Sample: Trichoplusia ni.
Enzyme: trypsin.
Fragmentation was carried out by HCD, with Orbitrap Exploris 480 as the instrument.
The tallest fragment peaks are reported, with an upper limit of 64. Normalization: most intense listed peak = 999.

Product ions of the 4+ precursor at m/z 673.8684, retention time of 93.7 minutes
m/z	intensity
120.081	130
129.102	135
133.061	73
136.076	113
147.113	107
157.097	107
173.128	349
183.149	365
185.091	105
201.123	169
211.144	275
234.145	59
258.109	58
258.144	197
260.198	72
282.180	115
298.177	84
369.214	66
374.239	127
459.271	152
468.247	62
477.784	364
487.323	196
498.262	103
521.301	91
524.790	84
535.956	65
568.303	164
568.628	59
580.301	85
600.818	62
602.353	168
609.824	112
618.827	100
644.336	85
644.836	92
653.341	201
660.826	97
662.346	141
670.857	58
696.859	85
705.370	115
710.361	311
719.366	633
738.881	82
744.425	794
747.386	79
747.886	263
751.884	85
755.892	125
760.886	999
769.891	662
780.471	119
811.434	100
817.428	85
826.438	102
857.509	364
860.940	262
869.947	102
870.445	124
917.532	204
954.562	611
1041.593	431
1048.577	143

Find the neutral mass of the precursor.
Subtract 1.00728 from the m/z and multiply the result by 4: 2691.444 Da.

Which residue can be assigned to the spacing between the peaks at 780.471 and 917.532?
The spacing of 137.061 matches histidine (H), whose residue mass is 137.059.

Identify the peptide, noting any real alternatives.
SLGLPRGVHMSTSNTISPLAADLNLK
Confidence: confident

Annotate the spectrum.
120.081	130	?
129.102	135	y1-H2O
133.061	73	?
136.076	113	?
147.113	107	y1
157.097	107	internal GV
173.128	349	a2
183.149	365	internal LP-CO
185.091	105	internal SP
201.123	169	b2
211.144	275	internal LP
234.145	59	?
258.109	58	internal AAD
258.144	197	b3
260.198	72	y2
282.180	115	internal PLA
298.177	84	internal ISP
369.214	66	internal SPLA
374.239	127	y3
459.271	152	b9²⁺
468.247	62	internal PLAAD
477.784	364	y9²⁺
487.323	196	y4
498.262	103	?
521.301	91	y10²⁺
524.790	84	b10²⁺
535.956	65	?
568.303	164	b11²⁺
568.628	59	?
580.301	85	b17³⁺
600.818	62	?
602.353	168	y5
609.824	112	b12-H2O²⁺
618.827	100	b12²⁺
644.336	85	?
644.836	92	?
653.341	201	b13-H2O²⁺
660.826	97	?
662.346	141	b13²⁺
670.857	58	?
696.859	85	?
705.370	115	?
710.361	311	b14-H2O²⁺
719.366	633	b14²⁺
738.881	82	?
744.425	794	y7
747.386	79	?
747.886	263	?
751.884	85	?
755.892	125	?
760.886	999	b15-H2O²⁺
769.891	662	b15²⁺
780.471	119	b8
811.434	100	?
817.428	85	b16-H2O²⁺
826.438	102	b16²⁺
857.509	364	y8
860.940	262	b17-H2O²⁺
869.947	102	b17²⁺
870.445	124	b17²⁺ 13C
917.532	204	b9
954.562	611	y9
1041.593	431	y10
1048.577	143	b10

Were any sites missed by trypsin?
1, C-terminal to R6.